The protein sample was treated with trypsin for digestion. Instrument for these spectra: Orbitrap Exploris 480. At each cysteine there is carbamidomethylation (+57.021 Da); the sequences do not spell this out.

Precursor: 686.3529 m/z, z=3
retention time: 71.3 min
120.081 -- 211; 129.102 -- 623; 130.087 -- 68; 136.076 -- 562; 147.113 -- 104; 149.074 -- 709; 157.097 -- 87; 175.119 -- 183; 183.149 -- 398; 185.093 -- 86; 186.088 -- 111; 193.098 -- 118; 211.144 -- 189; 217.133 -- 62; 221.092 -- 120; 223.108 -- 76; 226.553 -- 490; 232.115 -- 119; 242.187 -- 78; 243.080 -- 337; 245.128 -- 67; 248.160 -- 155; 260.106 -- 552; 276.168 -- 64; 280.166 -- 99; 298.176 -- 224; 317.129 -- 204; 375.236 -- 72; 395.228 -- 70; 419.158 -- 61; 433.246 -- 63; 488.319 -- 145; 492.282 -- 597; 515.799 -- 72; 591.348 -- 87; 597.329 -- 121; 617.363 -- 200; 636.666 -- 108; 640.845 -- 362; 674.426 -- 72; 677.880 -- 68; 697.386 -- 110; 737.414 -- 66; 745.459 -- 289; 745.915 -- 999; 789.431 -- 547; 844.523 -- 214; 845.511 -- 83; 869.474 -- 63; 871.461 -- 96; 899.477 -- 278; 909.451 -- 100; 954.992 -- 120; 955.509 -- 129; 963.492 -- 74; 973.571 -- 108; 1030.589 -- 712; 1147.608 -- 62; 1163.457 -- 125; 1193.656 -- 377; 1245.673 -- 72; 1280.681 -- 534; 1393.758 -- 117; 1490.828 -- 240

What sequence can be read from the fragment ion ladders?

Precursor neutral mass is 2056.037 Da (m/z 686.3529, charge state 3+).

y series, read from the C-terminus, starting from water plus a proton (19.018):
y1 175.119: +156.101 = R
y2 276.168: +101.049 = T
y3 375.236: +99.068 = V
y4 488.319: +113.083 = L/I
y5 617.363: +129.044 = E
y6 745.459: +128.096 = K
y7 844.523: +99.064 = V
y8 973.571: +129.048 = E
y9 1030.589: +57.018 = G
y10 1193.656: +163.067 = Y
y11 1280.681: +87.025 = S
y12 1393.758: +113.077 = L/I
y13 1490.828: +97.070 = P
Last y ion to whole peptide (MH+): 566.22 = an open gap

With a proton (1.007) as the starting point, the b ladder from the N-terminus reads:
b2 260.106: +259.099 = tentatively C(+57.02) + V, or M + Q, order unknown
b3 317.129: +57.023 = G

Between the cleavages of b 317.129 and y 1490.828, by the precursor mass: 250.09 = tentatively S + Y, order unknown

Together the steps give [259.099]G[250.09]PLSYGEVKELVTR, with each open stretch written as its mass. Leu and Ile weigh the same, so both are written L.

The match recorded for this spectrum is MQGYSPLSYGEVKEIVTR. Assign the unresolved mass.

MQ weighs 259.099, for the gap of 259.099.
YS weighs 250.095, for the gap of 250.09.
Calculated mass 2056.030 Da; observed 2056.037 Da.

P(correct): 0.99
Annotation: y1 (175.119), y2 (276.168), y3 (375.236), y4 (488.319), y5 (617.363), y6 (745.459), y7 (844.523), y8 (973.571), y9 (1030.589), y9^2 (515.799), y10 (1193.656), y10^2 (597.329), y11 (1280.681), y11^2 (640.845), y12 (1393.758), y12^2 (697.386), y13 (1490.828), y13^2 (745.915), y14^2 (789.431), y16^2 (899.477), y17^2 (963.492), b2 (260.106), b3 (317.129), y17-17^2 (954.992), b2-17 (243.080), a2 (232.115), int SP-28 (157.097), int PL-28 (183.149), int SP (185.093), int QG (186.088), int GY-28 (193.098), int PL (211.144), int GY (221.092), int SPL-18 (280.166), int SPL (298.176), Imm-Y (136.076)
Another precursor seems to contribute: IKVGIYIDDEGNM[+15.9949]VPFTK [z=3] - y1 (147.113), b2 (242.187), y2 (248.160), y3 (395.228), y4 (492.282), y5 (591.348), b6 (674.426), y8 (909.451)